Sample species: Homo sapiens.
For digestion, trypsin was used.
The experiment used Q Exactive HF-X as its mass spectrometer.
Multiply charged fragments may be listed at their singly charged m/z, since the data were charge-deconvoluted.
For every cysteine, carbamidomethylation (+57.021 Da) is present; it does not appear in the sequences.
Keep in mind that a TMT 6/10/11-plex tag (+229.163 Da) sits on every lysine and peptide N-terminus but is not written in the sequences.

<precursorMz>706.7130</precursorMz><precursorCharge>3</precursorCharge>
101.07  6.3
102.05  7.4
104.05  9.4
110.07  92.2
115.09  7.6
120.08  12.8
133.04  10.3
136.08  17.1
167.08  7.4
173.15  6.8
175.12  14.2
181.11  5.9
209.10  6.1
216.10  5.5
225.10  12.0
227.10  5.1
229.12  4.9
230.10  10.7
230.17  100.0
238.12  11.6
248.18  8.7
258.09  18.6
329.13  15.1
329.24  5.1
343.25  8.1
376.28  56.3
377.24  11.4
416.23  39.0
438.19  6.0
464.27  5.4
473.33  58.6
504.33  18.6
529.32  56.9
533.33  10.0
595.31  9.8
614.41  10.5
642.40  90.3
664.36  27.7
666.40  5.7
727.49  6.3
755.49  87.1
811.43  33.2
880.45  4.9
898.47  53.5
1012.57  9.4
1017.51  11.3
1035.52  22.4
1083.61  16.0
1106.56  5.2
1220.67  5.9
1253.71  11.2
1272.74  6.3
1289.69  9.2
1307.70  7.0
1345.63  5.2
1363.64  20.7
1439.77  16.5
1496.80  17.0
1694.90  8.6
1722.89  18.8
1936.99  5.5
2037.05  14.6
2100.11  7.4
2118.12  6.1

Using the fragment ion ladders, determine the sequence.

Precursor neutral mass is 2117.117 Da (m/z 706.7130, charge state 3+).

y fragments, read from the C-terminus, starting with one water and one proton (19.018):
y1 376.28: +357.26 = K(+229.16)
y2 504.33: +128.05 = Q
y3 664.36: +160.03 = C(+57.02)
y4 811.43: +147.07 = F
y5 898.47: +87.04 = S
y6 1035.52: +137.05 = H
y7 1106.56: +71.04 = A
y9 1363.64: +257.08 = perhaps C(+57.02) + P (order unknown)
Final y -> MH+: 754.48 = a stretch that the mass alone does not identify

Take a proton (1.007) as the start and read the b series from the N-terminus:
b 416.23: +415.22 = perhaps W, or A + D, or E + G, after taking off the terminal +229.16 (order unknown)
b 529.32: +113.09 = L/I
b 642.40: +113.08 = L/I
b 755.49: +113.09 = L/I
b 1012.57: +257.08 = perhaps C(+57.02) + P (order unknown)
b 1083.61: +71.04 = A
b 1220.67: +137.06 = H
b 1307.70: +87.03 = S

What the steps support is [415.22]LLL[257.08]AHSFCQK; they leave the rest open. I and L are not distinguished.

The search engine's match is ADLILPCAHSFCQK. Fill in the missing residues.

Gap 415.22 -> [TMT6plex]-AD (415.227)
Gap 257.08 -> PC[Carbamidomethyl] (257.083)
The whole peptide comes to 2117.117 Da, against 2117.117 measured.

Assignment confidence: very high
Interpreted peaks: 376.28 -> y1 +K, 504.33 -> y2 +Q, 664.36 -> y3 +C, 811.43 -> y4 +F, 898.47 -> y5 +S, 1035.52 -> y6 +H, 1106.56 -> y7 +A, 1363.64 -> y9 +PC, 416.23 -> b2 +AD, 529.32 -> b3 +L, 642.40 -> b4 +I, 755.49 -> b5 +L, 1012.57 -> b7 +PC, 1083.61 -> b8 +A, 1220.67 -> b9 +H, 1307.70 -> b10 +S, 880.45 -> y5-H2O, 1017.51 -> y6-H2O, 1345.63 -> y9-H2O, 1289.69 -> b10-H2O, 614.41 -> a4, 727.49 -> a5, 2118.12 -> precursor, 181.11 -> internal AH-CO, 209.10 -> internal AH, 225.10 -> internal HS, 229.12 -> internal DL, 230.10 -> internal PC-CO, 258.09 -> internal PC, 329.13 -> internal PCA, 101.07 -> imm(Q), 110.07 -> imm(H), 120.08 -> imm(F), 133.04 -> imm(C(cam)), 230.17 -> tag ion